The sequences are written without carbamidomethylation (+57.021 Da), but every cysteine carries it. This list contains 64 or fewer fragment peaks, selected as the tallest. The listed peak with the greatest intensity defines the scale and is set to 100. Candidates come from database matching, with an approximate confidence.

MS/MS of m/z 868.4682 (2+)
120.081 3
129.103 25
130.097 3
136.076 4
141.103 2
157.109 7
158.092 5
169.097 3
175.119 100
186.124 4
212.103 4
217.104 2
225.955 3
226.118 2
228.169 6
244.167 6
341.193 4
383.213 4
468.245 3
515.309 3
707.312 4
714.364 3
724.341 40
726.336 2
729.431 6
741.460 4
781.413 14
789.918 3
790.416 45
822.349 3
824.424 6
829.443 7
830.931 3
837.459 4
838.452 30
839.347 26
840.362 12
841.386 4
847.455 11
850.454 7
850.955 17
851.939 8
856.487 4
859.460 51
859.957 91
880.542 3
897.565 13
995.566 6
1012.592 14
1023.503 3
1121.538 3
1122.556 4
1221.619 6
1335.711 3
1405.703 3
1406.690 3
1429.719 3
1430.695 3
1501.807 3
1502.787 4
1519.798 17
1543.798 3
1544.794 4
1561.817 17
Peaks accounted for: imm. F 120.081; imm. Y 136.076; y1-H2O 157.109; y1-NH3 158.092; y1 175.119; internal PSR 341.193; y4 515.309; b6-NH3 707.312; b6 724.341; b14^2 781.413; y14^2 790.416; b7-NH3 822.349; p-H2O^2 859.460; p-NH3^2 859.957; y8-NH3 880.542; y8 897.565; y9-NH3 995.566; y9 1012.592; b9 1023.503; b10 1122.556; b11 1221.619; b13 1405.703; b14-H2O 1543.798; b14-NH3 1544.794; b14 1561.817
Ranked matches:
1) RAYAFDDIAVVPSRR [very strong, 99%]
Chemical formula: C77H122N24O22
Error: +3.0 ppm
Explained intensity: 63%
Species: Streptomyces peucetius
Residues whose order the peaks leave open: A2-D6, I8-A9, P12-S13

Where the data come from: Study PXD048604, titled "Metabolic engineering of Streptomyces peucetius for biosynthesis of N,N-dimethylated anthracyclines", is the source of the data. Taxonomy: Streptomyces peucetius subsp. caesius. Digested with trypsin. Fragmentation: HCD; instrument: Q Exactive HF.